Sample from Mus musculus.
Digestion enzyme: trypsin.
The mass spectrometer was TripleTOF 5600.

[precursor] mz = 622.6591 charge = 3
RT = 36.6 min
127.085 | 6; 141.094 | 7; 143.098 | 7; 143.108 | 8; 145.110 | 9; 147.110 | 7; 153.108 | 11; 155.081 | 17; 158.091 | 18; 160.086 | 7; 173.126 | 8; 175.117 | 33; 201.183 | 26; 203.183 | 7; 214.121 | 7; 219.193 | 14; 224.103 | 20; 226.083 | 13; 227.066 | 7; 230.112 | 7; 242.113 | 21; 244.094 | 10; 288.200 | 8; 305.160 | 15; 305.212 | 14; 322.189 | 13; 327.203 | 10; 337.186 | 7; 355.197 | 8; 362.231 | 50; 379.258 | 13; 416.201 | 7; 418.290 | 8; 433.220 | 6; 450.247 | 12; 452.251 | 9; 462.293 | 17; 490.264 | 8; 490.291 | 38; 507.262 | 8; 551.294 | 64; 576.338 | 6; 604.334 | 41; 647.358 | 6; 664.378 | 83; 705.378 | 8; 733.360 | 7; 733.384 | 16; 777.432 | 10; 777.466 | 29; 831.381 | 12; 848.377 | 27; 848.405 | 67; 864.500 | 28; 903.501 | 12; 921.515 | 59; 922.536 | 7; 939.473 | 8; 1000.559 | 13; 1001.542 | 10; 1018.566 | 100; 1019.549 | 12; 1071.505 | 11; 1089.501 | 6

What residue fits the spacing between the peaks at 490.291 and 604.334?
The gap comes to 114.043. The residue that fits is asparagine (N), residue mass 114.043.

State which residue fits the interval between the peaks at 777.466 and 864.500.
The residue mass of serine (S) is 87.032, which matches the gap of 87.034.

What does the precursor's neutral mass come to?
Subtract 1.00728 from the m/z and multiply the result by 3: 1864.955 Da.

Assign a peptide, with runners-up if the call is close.
[+304.2054]-GQNEDPGSLLTQFR, secure

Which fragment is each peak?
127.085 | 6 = internal PG-CO; 141.094 | 7 = ?; 143.098 | 7 = ?; 143.108 | 8 = ?; 145.110 | 9 = ?; 147.110 | 7 = ?; 153.108 | 11 = ?; 155.081 | 17 = internal PG; 158.091 | 18 = y1-NH3; 160.086 | 7 = ?; 173.126 | 8 = ?; 175.117 | 33 = y1; 201.183 | 26 = ?; 203.183 | 7 = ?; 214.121 | 7 = ?; 219.193 | 14 = ?; 224.103 | 20 = internal PGS-H2O; 226.083 | 13 = internal NE-H2O; 227.066 | 7 = ?; 230.112 | 7 = internal TQ; 242.113 | 21 = internal PGS; 244.094 | 10 = internal NE; 288.200 | 8 = ?; 305.160 | 15 = y2-NH3; 305.212 | 14 = tag ion; 322.189 | 13 = y2; 327.203 | 10 = ?; 337.186 | 7 = ?; 355.197 | 8 = internal PGSL; 362.231 | 50 = b1; 379.258 | 13 = ?; 416.201 | 7 = ?; 418.290 | 8 = ?; 433.220 | 6 = y3-NH3; 450.247 | 12 = y3; 452.251 | 9 = y8-H2O^2+; 462.293 | 17 = a2; 490.264 | 8 = internal LTQF; 490.291 | 38 = b2; 507.262 | 8 = ?; 551.294 | 64 = y4; 576.338 | 6 = a3; 604.334 | 41 = b3; 647.358 | 6 = y5-NH3; 664.378 | 83 = y5; 705.378 | 8 = a4; 733.360 | 7 = ?; 733.384 | 16 = b4; 777.432 | 10 = ?; 777.466 | 29 = y6; 831.381 | 12 = b5-NH3; 848.377 | 27 = ?; 848.405 | 67 = b5; 864.500 | 28 = y7; 903.501 | 12 = y8-H2O; 921.515 | 59 = y8; 922.536 | 7 = ?; 939.473 | 8 = ?; 1000.559 | 13 = y9-H2O; 1001.542 | 10 = y9-NH3; 1018.566 | 100 = y9; 1019.549 | 12 = ?; 1071.505 | 11 = b8-H2O; 1089.501 | 6 = b8

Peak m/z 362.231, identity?
At m/z 362.231: b1, corresponding to the first residue (G), charge 1+.